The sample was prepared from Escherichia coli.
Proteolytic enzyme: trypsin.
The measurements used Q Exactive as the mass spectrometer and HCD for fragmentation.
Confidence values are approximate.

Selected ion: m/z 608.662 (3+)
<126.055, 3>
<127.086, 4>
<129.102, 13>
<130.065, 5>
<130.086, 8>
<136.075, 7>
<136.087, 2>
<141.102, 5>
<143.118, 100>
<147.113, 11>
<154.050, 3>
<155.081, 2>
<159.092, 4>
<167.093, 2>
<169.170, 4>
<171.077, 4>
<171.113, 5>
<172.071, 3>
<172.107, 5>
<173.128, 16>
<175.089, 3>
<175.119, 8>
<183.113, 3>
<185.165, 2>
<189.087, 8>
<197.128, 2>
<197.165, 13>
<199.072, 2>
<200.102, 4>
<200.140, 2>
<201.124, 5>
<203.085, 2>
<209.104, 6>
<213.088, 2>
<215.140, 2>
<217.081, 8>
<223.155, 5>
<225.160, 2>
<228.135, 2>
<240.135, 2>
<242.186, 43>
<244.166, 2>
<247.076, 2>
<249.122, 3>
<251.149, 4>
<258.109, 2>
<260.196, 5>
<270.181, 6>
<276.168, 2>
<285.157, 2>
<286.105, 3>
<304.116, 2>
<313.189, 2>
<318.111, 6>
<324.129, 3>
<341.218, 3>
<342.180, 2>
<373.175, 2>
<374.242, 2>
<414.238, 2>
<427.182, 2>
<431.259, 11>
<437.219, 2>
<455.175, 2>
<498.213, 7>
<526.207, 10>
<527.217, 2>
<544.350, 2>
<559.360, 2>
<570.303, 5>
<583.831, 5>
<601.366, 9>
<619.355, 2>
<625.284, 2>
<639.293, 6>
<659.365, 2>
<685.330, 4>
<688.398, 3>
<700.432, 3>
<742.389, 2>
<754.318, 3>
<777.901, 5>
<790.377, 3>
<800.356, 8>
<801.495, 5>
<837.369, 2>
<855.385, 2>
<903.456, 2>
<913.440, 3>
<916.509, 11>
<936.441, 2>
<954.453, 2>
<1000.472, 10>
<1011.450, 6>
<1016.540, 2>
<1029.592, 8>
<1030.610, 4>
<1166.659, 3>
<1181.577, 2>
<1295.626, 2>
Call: [+57.0215]-LVAMDAHIDTVGIGNIK, probability 0.90
PTMs: carbamidomethylation on the N-terminus
Molecular formula: C79H134N22O25S
Calculated mass: 1822.9611 Da
Intensity explained: 62%
Cleavages seen: 15 of 16
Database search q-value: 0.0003
Neutral mass: 1822.964 Da
Stretches of unproven order: M4-D5
Peak identities: y1 (147.113), y2 (260.196), y3 (374.242), y4 (431.259), y5 (544.350), y6 (601.366), y7 (700.432), y8 (801.495), y9 (916.509), y10 (1029.592), y11 (1166.659), y11^2+ (583.831), y12^2+ (619.355), y14^2+ (742.389), y15^2+ (777.901), b1 (171.113), b2 (270.181), b3 (341.218), y1-18 (129.102), y1-17 (130.086), y4-17 (414.238), a1 (143.118), a2 (242.186), internal GN (172.071), internal TV-28 (173.128), internal AM-28 (175.089), internal TV-18 (183.113), internal DT-28 (189.087), internal DT-18 (199.072), internal NI-28 (200.140), internal TV (201.124), internal AM (203.085), internal AH (209.104), internal DT (217.081), internal HI-28 (223.155), internal NI (228.135), internal MD (247.076), internal HI (251.149), internal IGN (285.157), internal AMD (318.111), internal DAH (324.129)